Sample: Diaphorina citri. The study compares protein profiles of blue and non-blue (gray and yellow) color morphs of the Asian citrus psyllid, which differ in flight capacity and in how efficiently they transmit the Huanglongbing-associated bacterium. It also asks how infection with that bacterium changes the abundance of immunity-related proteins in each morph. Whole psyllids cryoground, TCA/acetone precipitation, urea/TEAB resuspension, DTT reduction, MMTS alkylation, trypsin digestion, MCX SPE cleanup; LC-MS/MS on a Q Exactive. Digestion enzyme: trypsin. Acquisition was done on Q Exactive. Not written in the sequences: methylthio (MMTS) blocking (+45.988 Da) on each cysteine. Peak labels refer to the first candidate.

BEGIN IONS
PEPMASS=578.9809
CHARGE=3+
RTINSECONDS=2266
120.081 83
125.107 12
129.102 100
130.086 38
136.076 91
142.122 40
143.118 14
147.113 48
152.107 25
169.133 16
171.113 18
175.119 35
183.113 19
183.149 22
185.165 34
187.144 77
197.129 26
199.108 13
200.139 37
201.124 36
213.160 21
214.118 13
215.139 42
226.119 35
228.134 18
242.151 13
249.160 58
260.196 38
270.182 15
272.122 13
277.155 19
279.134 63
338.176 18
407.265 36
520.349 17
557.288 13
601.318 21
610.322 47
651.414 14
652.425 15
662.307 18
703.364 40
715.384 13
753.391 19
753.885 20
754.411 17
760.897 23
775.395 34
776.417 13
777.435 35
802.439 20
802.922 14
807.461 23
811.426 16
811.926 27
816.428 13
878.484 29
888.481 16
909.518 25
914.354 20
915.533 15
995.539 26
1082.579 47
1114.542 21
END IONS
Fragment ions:
ion	m/z
Imm-F	120.081
y1-H2O	129.102
y1-NH3	130.086
y1	147.113
a2	187.144
b2-H2O	197.129
b2	215.139
y2	260.196
y3	407.265
y4	520.349
y11-H2O²⁺	601.318
y11²⁺	610.322
y14²⁺	760.897
y7	807.461
y15²⁺	811.426
y15²⁺ isotope	811.926
y9	995.539
y10	1082.579
Putative peptide: LTSTLHSSTGTEIFLK
How sure: 0.99
Mods: none; Chemical formula: C77H127N19O26; Calculated monoisotopic mass: 1733.9200 Da; Backbone bonds with an ion: 10 of 15; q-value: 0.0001; Source protein: LOW QUALITY PROTEIN: apolipophorins-like (LOC103505251, A0A3Q0IJI9); Protein's organism: Diaphorina citri; Observed mass: 1733.921 Da